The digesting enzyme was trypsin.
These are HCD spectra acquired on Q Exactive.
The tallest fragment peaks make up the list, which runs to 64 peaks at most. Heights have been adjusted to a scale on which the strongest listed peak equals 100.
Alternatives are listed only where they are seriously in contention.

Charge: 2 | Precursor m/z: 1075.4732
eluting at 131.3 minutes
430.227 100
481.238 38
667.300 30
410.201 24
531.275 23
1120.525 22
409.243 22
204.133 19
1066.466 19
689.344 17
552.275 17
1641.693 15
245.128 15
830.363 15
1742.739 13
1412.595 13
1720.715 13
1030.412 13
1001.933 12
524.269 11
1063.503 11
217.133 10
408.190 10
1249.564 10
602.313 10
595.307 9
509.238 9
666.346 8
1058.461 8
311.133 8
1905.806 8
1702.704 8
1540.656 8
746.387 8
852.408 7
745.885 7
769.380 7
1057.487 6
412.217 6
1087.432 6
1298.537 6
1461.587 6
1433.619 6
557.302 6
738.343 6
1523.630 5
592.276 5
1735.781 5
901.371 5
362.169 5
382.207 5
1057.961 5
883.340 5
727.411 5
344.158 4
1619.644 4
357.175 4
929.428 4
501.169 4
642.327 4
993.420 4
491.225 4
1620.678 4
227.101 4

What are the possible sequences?
FPYTTQM(+31.99)EGPNYSATPEGK
P(correct): 0.90

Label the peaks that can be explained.
204.13  y2
217.13  a2
227.10  internal PE
245.13  b2
344.16  internal PYT-H2O
357.18  internal SATP
362.17  internal PYT
408.19  b3
412.22  y4-H2O
430.23  y4
491.23  b4-H2O
509.24  b4
531.28  y5
592.28  b5-H2O
602.31  y6
689.34  y7
738.34  b6
852.41  y8
901.37  b7
993.42  y18-NH3²⁺
1001.93  y18²⁺
1030.41  b8
1063.50  y10
1066.47  parent-H2O²⁺
1087.43  b9
1120.53  y11
1249.56  y12
1298.54  b11
1412.60  y13
1461.59  b12
1523.63  y14-NH3
1540.66  y14
1641.69  y15
1702.70  b15-H2O
1720.72  b15
1742.74  y16
1905.81  y17